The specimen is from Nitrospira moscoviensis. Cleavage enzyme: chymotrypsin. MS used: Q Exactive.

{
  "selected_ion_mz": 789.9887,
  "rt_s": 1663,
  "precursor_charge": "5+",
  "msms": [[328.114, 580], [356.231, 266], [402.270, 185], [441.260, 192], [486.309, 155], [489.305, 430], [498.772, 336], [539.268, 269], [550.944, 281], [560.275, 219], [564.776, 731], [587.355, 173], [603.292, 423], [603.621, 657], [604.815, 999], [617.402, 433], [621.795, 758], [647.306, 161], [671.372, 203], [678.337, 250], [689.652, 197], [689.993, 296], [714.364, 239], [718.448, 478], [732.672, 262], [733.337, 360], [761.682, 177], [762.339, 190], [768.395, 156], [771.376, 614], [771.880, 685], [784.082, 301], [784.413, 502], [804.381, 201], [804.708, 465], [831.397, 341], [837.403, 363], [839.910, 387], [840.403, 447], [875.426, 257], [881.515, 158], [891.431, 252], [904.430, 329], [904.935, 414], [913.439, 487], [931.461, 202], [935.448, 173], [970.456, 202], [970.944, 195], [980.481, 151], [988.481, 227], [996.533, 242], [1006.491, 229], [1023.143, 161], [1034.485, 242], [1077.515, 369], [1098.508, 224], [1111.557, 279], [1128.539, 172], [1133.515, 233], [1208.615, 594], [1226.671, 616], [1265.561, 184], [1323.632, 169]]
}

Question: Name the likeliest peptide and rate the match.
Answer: AGVGERTREGNDLWHEMQESKVIDPDDYTKSKAAL [98%]

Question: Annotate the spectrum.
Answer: 402.27: y4; 489.31: y5; 617.40: y6; 718.45: y7; 881.52: y8; 441.26: y8++; 996.53: y9; 498.77: y9++; 1111.56: y10; 1208.62: y11; 604.82: y11++; 1323.63: y12; 768.40: y14++; 621.80: b12++; 678.34: b13++; 771.38: b14++; 839.91: b15++; 560.28: b15+++; 904.43: b16++; 603.29: b16+++; 689.65: b18+++; 1098.51: b19++; 732.67: b19+++; 761.68: b20+++; 804.38: b21+++; 837.40: b22+++; 913.44: b24+++; 831.40: b15-NH3++; 1133.52: b20-NH3++; 328.11: internal DPD; 771.88: b14++ isotope; 904.94: b16++ isotope

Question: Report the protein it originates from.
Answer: ATP synthase subunit beta (atpD, A0A0K2G7Z8), residues 186 to 220.

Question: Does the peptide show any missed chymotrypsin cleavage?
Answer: n = 3; after L13, W14 and Y28.

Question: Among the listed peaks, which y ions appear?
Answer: y4, y5, y6, y7, y8, y9, y10, y11, y12 and y14.

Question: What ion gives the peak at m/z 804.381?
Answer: For m/z 804.381, the assignment is b21+++: the first 21 residues (AGVGERTREGNDLWHEMQESK), charge 3+.